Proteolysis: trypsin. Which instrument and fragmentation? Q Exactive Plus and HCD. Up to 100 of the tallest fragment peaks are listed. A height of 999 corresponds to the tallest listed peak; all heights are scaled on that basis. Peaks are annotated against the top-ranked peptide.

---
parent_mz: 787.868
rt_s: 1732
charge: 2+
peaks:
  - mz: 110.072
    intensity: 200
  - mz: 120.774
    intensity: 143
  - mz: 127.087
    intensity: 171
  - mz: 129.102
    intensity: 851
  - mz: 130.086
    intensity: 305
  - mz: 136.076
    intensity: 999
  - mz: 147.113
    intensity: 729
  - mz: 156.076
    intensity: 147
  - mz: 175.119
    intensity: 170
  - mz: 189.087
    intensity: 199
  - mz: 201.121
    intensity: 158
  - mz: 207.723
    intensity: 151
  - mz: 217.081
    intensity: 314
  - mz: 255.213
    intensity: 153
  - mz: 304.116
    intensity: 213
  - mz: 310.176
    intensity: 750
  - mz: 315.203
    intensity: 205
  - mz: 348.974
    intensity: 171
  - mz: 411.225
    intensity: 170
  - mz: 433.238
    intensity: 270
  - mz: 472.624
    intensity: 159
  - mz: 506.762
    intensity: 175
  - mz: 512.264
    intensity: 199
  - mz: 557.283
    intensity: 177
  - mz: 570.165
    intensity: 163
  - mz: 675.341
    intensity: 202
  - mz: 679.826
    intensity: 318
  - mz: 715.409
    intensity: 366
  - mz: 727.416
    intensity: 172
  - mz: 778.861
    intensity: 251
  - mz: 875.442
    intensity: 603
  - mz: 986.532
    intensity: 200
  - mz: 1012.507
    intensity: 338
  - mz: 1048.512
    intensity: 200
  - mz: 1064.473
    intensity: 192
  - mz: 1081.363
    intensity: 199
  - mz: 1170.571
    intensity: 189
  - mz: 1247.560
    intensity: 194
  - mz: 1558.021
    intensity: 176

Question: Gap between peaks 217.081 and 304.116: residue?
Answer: Peak-to-peak difference 87.035; matches serine (S), residue mass 87.032.

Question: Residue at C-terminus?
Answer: Lysine, K.

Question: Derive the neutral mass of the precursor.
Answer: That works out to 1573.721 Da: (m/z − 1.00728) × 2.

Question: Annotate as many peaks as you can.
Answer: 147.113 [y1 +K], 310.176 [y2 +Y], 411.225 [y3 +T], 512.264 [y4 +T], 675.341 [y5 +Y], 875.442 [y7 +SL], 1012.507 [y8 +H], 506.762 [y8^2], 557.283 [y9^2 +T], 1170.571 [y10 +G], 679.826 [y12^2 +ST], 217.081 [b2 +TD], 304.116 [b3 +S], 129.102 [y1-H2O], 130.086 [y1-NH3], 1247.560 [b12-H2O], 189.087 [a2], 778.861 [precursor-H2O^2], 201.121 [internal SL], 110.072 [immonium H], 136.076 [immonium Y]

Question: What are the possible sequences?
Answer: TDSTGTHSLYTTYK
Estimated probability: 0.99